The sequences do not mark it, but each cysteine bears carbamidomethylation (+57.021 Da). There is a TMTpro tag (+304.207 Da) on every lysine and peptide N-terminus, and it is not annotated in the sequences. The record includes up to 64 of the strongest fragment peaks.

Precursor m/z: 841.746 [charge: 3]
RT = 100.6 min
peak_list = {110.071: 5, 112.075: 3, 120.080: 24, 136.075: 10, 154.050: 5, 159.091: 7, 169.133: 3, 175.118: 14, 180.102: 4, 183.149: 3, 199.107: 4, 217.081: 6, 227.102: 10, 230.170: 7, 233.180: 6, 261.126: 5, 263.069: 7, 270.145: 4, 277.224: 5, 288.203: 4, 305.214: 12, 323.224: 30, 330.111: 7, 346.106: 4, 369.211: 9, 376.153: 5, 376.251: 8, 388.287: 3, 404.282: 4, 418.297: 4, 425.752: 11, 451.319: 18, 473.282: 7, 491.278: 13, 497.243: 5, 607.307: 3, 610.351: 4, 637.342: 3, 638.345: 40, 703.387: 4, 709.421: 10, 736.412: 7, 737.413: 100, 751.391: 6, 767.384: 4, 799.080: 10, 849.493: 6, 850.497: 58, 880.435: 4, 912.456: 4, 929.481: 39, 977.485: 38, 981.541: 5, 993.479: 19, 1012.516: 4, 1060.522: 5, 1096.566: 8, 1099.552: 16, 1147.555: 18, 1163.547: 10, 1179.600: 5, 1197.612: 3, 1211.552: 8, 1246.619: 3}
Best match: ADFVLMDTVSM[+15.9949]PEFM[+15.9949]ANLR, very high
Formula: C104[13C]7H176N24[15N]2O34S3 | Explained intensity: 58% | Observed mass: 2522.216 Da | Order not shown by the fragments: V9-M11, P12-E13, F14-M15, A16-N17
Explained peaks: 175.118 is y1, 288.203 is y2, 473.282 is y4, 767.384 is y6, 993.479 is y8, 497.243 is y8^2+, 376.251 is b1, 491.278 is b2, 638.345 is b3, 737.413 is b4, 850.497 is b5, 981.541 is b6, 1096.566 is b7, 1197.612 is b8, 703.387 is y6-CH4SO, 929.481 is y8-CH4SO, 1163.547 is y10-CH4SO, 1179.600 is b8-H2O, 610.351 is a3, 709.421 is a4, 199.107 is internal PE-CO, 217.081 is internal DT, 227.102 is internal PE, 120.080 is imm F, 305.214 is whole tag

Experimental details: Organism: Homo sapiens. The digestion used trypsin. The spectra come from Orbitrap Exploris 480, and fragmentation was by HCD.